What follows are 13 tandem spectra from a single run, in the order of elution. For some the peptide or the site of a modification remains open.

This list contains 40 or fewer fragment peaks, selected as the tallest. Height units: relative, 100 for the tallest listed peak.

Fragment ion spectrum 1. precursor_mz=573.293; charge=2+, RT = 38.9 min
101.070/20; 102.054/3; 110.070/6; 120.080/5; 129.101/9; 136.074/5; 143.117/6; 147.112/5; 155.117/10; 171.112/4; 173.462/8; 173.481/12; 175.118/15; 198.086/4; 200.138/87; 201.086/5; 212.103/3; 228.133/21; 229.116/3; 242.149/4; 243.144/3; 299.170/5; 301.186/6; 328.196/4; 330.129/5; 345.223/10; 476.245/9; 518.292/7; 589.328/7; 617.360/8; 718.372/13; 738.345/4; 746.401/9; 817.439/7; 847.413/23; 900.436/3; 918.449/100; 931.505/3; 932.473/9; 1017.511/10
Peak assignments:
- 175.118: y1
- 476.245: y4
- 589.328: y5
- 718.372: y6
- 847.413: y7
- 918.449: y8
- 1017.511: y9
- 228.133: b2
- 299.170: b3
- 900.436: y8-H2O
- 101.070: a1
- 200.138: a2
- 143.117: internal VA-CO
- 171.112: internal VA
- 201.086: internal AE
- 330.129: internal AEE
- 102.054: imm(E)
Proposed sequence: [Carbamidomethyl]-AVAEELATER [likely, 80%] or none of these [long shot, 20%]
Measured neutral mass: 1144.571 Da

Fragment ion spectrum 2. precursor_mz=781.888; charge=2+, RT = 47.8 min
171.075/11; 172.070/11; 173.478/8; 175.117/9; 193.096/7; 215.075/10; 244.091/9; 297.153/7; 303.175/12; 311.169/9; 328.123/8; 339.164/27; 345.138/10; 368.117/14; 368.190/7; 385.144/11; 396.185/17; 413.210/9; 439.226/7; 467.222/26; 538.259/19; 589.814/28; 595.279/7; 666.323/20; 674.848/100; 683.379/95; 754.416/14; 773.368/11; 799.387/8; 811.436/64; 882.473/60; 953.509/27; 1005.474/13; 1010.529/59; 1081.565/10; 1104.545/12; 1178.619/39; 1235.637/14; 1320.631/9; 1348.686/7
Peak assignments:
- 413.210: y3
- 1005.474: y8
- 1104.545: y9
- 345.138: b4
- 396.185: y3-NH3
Proposed sequence: ASGEIVYC[Carbamidomethyl]GLVHEK via the M+1 peak [toss-up, 60%] or none of these [toss-up, 40%]
Measured neutral mass: 1561.761 Da (M+1 peak)

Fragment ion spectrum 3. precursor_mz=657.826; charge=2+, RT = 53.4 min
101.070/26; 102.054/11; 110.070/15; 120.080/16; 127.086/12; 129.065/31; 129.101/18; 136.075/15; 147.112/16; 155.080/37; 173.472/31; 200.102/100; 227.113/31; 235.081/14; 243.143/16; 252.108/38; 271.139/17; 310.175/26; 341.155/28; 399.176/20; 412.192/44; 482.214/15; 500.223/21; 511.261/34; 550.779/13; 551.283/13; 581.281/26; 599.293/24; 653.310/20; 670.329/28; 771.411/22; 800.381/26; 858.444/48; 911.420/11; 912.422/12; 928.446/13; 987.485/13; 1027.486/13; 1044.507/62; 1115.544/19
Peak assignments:
- 227.113: y2
- 341.155: y3
- 412.192: y4
- 511.261: y5
- 771.411: y7
- 858.444: y8
- 987.485: y9
- 1044.507: y10
- 1115.544: y11
- 129.065: b2
- 200.102: b3
- 271.139: b4
- 1027.486: y10-NH3
- 101.070: a2
- 243.143: a4
- 252.108: internal NH
- 102.054: imm(E)
- 110.070: imm(H)
- 120.080: imm(F)
Proposed sequence: GAAAGESLFVANHA [near certain, 99%]
Formula: C57H87N17O19
Share of listed intensity explained: 59%
Bond coverage: 10 of 13
Measured neutral mass: 1313.637 Da

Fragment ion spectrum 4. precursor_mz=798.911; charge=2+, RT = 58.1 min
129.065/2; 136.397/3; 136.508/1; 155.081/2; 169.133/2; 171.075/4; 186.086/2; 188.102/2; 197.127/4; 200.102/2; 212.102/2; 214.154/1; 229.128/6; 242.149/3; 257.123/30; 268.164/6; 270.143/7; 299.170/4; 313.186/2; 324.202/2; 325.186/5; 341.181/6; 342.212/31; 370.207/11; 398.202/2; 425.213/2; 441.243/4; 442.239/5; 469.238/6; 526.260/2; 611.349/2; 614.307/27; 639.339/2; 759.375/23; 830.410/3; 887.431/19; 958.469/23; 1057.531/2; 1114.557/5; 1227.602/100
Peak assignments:
- 442.239: y4
- 759.375: y7
- 830.410: y8
- 887.431: y9
- 958.469: y10
- 1057.531: y11
- 1114.557: y12
- 1227.602: y13
- 614.307: y13 2+
- 129.065: b2
- 200.102: b3
- 257.123: b4
- 370.207: b5
- 639.339: b8
- 425.213: y4-NH3
- 229.128: a4
- 342.212: a5
- 611.349: a8
- 155.081: internal GP
- 171.075: internal P[Oxidation]G
- 242.149: internal AGI
- 270.143: internal P[Oxidation]GV
- 299.170: internal VAGA
- 313.186: internal AAGI
- 341.181: internal GIP[Oxidation]G
- 398.202: internal P[Oxidation]GVAG
- 469.238: internal P[Oxidation]GVAGA
Proposed sequence: GAAGIP[Oxidation]GVAGAP[Oxidation]GFP[Oxidation]GPR [likely, 70%] or none of these [long shot, 30%]
Measured neutral mass: 1595.807 Da

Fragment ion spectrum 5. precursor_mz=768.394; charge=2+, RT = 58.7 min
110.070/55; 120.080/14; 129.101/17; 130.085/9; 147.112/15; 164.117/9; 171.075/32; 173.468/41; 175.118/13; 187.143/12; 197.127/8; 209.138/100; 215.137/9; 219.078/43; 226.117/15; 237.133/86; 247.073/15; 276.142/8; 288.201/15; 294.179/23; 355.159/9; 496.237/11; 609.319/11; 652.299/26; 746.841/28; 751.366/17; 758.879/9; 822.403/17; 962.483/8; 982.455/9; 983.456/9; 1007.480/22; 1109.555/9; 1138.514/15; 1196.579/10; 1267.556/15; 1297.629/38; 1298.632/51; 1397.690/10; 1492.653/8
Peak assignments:
- 147.112: y1
- 294.179: y2
- 496.237: y4
- 609.319: y5
- 982.455: y8
- 1196.579: y10
- 1297.629: y11
- 237.133: b2
- 129.101: y1-H2O
- 130.085: y1-NH3
- 209.138: a2
- 187.143: internal TL-CO
- 197.127: internal TL-H2O
- 215.137: internal TL
- 110.070: imm(H)
- 120.080: imm(F)
- 983.456: y8 isotope
- 1298.632: y11 isotope
Proposed sequence: HVTTLNMQLSDFK via the M+2 peak [near certain, 99%]
Formula: C67H108N18O21S
Share of listed intensity explained: 56%
Bond coverage: 7 of 12
Measured neutral mass: 1534.773 Da (M+2 peak)

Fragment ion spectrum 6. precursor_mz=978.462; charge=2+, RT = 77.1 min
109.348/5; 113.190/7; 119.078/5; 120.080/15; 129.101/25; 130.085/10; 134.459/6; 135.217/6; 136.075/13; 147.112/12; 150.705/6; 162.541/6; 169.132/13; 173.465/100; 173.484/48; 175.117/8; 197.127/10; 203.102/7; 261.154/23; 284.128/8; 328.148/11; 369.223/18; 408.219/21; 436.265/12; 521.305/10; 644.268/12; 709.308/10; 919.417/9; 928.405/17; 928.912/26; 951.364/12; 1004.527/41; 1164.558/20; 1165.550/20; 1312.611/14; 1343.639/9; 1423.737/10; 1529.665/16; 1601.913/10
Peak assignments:
- 147.112: y1
- 261.154: y2
- 408.219: y3
- 521.305: y4
- 1004.527: y9
- 1164.558: y10
- 928.405: y16 2+
- 197.127: b2
- 644.268: b6
- 951.364: b8
- 129.101: y1-H2O
- 130.085: y1-NH3
- 919.417: y16-H2O 2+
- 1529.665: b14-H2O
- 169.132: a2
- 328.148: internal PTE
- 120.080: imm(F)
- 928.912: y16 2+ isotope
Proposed sequence: VPTEGC[Carbamidomethyl]FC[Carbamidomethyl]PEGSLLFNK via the M+1 peak [near certain, 99%]
Formula: C86H131N21O27S2
Share of listed intensity explained: 48%
Bond coverage: 9 of 16
Measured neutral mass: 1954.909 Da (M+1 peak)

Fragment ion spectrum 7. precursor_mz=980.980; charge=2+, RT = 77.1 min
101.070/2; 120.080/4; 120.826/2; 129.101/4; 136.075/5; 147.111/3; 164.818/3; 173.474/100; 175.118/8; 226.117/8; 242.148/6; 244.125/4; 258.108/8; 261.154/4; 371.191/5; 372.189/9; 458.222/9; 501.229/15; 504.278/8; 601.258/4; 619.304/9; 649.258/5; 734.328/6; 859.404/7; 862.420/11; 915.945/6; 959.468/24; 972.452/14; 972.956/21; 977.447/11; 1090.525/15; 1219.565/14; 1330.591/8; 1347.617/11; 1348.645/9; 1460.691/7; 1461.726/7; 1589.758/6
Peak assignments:
- 175.118: y1
- 504.278: y4
- 619.304: y5
- 734.328: y6
- 862.420: y7
- 977.447: y8
- 1090.525: y9
- 1219.565: y10
- 1347.617: y11
- 1460.691: y12
- 1589.758: y13
- 859.404: y14 2+
- 915.945: y15 2+
- 244.125: b2
- 372.189: b3
- 501.229: b4
- 1330.591: y11-NH3
- 226.117: b2-H2O
- 972.452: precursor-NH3 2+
- 242.148: internal LQ
- 258.108: internal QE
- 371.191: internal LQE
- 101.070: imm(Q)
- 972.956: precursor-NH3 2+ isotope
Proposed sequence: [Carbamyl]-SLQEIQELDKDDESLR [very likely, 90%]
Formula: C80H133N23O34
Share of listed intensity explained: 54%
Bond coverage: 13 of 15
Measured neutral mass: 1959.945 Da

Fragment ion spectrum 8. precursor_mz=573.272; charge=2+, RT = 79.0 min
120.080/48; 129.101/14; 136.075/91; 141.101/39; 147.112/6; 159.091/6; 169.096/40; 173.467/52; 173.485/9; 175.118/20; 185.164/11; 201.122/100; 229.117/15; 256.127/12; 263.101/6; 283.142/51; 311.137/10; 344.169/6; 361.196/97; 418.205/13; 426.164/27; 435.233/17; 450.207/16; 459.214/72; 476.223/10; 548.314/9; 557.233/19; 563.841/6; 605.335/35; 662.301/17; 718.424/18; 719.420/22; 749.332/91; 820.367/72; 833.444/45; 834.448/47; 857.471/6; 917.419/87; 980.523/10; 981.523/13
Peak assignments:
- 175.118: y1
- 361.196: y2
- 476.223: y3
- 662.301: y4
- 749.332: y5
- 820.367: y6
- 917.419: y7
- 459.214: y7 2+
- 229.117: b2
- 344.169: y2-NH3
- 450.207: y7-H2O 2+
- 201.122: a2
- 141.101: internal PA-CO
- 169.096: internal PA
- 256.127: internal PAS
- 557.233: internal PASWD
- 159.091: imm(W)
Proposed sequence: DLPASWDWR [near certain, 99%]
Formula: C53H72N14O15
Share of listed intensity explained: 56%
Bond coverage: 7 of 8
Measured neutral mass: 1144.529 Da

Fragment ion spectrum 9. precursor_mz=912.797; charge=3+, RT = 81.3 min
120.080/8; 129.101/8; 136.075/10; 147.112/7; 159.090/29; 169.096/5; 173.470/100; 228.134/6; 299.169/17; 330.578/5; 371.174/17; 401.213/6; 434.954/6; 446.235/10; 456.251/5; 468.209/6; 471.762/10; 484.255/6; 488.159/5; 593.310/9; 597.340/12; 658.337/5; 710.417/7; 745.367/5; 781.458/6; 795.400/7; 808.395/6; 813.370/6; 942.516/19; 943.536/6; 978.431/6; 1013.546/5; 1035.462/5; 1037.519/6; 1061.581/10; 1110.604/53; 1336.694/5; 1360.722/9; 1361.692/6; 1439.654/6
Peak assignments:
- 147.112: y1
- 942.516: y9
- 471.762: y9 2+
- 1013.546: y10
- 1110.604: y11
- 371.174: b3
- 484.255: b4
- 597.340: b5
- 710.417: b6
- 781.458: b7
- 1439.654: b13
- 129.101: y1-H2O
- 488.159: internal EDDQ
- 159.090: imm(W)
Proposed sequence: C[Carbamidomethyl]PILLIAGEDDQNWPAPEAAADIKK via the M+1 peak [very likely, 90%]
Formula: C121H191N31O39S
Share of listed intensity explained: 41%
Bond coverage: 10 of 24
Measured neutral mass: 2735.369 Da (M+1 peak)

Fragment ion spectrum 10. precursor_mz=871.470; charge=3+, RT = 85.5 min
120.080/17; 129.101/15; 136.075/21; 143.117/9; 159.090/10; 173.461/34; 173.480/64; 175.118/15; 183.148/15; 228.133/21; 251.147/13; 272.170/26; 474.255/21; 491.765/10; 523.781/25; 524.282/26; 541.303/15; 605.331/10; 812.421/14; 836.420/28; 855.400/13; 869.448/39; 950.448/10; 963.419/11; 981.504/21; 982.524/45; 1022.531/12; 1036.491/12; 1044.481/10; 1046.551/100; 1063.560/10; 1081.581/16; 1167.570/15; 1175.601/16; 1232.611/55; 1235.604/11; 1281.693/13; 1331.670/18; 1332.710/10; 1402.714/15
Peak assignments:
- 175.118: y1
- 272.170: y2
- 836.420: y7
- 1046.551: y9
- 523.781: y9 2+
- 1175.601: y10
- 1232.611: y11
- 1331.670: y12
- 1402.714: y13
- 251.147: b2
- 812.421: b7
- 869.448: b8
- 982.524: b9
- 491.765: b9 2+
- 1081.581: b10
- 541.303: b10 2+
- 605.331: b11 2+
- 228.133: internal VQ
- 136.075: imm(Y)
- 524.282: y9 2+ isotope
Proposed sequence: LHYVAVEGLVQAVGEPISSQYVPR via the M+1 peak [near certain, 99%]
Formula: C119H187N31O35
Share of listed intensity explained: 61%
Bond coverage: 13 of 23
Measured neutral mass: 2611.388 Da (M+1 peak)

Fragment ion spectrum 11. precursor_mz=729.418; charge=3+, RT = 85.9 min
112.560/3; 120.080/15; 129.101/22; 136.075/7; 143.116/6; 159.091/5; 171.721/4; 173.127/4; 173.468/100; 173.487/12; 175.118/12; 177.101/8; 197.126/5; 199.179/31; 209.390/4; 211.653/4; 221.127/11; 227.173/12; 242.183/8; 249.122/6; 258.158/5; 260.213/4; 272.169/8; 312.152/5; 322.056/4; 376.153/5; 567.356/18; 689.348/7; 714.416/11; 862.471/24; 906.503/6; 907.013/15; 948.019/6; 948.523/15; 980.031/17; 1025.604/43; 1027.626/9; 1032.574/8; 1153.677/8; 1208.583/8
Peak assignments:
- 175.118: y1
- 272.169: y2
- 567.356: y5
- 714.416: y6
- 1025.604: y9
- 906.503: y16 2+
- 980.031: y17 2+
- 227.173: b2
- 948.019: y17-CH4SO 2+
- 948.523: b17-H2O 2+
- 199.179: a2
- 376.153: internal LM[Oxidation]D
- 120.080: imm(F)
Proposed sequence: ILM[Oxidation]DDLTTLKPTIFPVVPR via the M+1 peak [very likely, 90%]
Formula: C101H169N23O28S
Share of listed intensity explained: 39%
Bond coverage: 7 of 18
Measured neutral mass: 2185.232 Da (M+1 peak)

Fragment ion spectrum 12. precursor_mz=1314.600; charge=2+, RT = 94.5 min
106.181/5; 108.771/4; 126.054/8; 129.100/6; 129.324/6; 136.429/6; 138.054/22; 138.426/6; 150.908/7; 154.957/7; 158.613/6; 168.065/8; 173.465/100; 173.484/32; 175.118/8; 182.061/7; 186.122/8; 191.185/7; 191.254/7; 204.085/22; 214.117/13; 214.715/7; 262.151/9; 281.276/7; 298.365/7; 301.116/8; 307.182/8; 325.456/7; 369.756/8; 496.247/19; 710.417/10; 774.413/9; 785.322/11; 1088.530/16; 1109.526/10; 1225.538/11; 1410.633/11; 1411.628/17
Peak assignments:
- 175.118: y1
- 262.151: y2
- 496.247: y4
- 1109.526: y10
- 1410.633: y12
- 214.117: b2
- 186.122: a2
- 1411.628: y12 isotope
Proposed sequence: NVVN[Deamidated]GQAFSNWWDNGSNQISFSR [toss-up, 55%] or NVVNGQAFSNWWDN[Deamidated]GSNQISFSR [long shot, 15%] or NVVNGQAFSN[Deamidated]WWDNGSNQISFSR [long shot, 10%] or NVVNGQAFSNWWDNGSN[Deamidated]QISFSR [long shot, 5%] or none of these [long shot, 15%]
Measured neutral mass: 2627.185 Da

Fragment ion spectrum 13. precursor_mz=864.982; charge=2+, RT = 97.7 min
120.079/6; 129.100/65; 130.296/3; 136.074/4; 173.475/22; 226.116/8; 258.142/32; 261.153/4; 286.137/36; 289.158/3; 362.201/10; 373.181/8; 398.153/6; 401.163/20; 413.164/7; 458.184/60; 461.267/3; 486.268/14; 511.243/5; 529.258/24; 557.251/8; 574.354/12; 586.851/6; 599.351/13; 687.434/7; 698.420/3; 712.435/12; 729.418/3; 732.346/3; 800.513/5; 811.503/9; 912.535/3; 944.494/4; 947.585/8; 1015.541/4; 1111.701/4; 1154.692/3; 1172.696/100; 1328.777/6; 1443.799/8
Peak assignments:
- 261.153: y3
- 362.201: y4
- 461.267: y5
- 574.354: y6
- 687.434: y7
- 800.513: y8
- 947.585: y9
- 1172.696: y11
- 586.851: y11 2+
- 1328.777: y13
- 1443.799: y14
- 286.137: b2
- 401.163: b3
- 458.184: b4
- 557.251: b5
- 1154.692: y11-H2O
- 129.100: a1
- 258.142: a2
- 529.258: a5
- 226.116: internal PQ
- 373.181: internal PQF
- 486.268: internal PQFL
- 599.351: internal PQFLI
- 712.435: internal PQFLIL
- 120.079: imm(F)
Proposed sequence: [Carbamidomethyl]-VEDGVPQFLILVTGGK [likely, 70%] or none of these [long shot, 30%]
Measured neutral mass: 1727.949 Da

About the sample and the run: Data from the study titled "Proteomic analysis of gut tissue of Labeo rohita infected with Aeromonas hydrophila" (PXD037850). The sample was prepared from Labeo rohita. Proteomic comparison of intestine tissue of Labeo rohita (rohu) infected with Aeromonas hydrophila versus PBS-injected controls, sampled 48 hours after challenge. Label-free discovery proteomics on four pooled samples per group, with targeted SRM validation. Sample details: material: intestine tissue; treatment: vehicle (PBS injection); time: 48 hours post infection. The enzyme used for digestion was trypsin. Instrument = Orbitrap Fusion; fragmentation = HCD.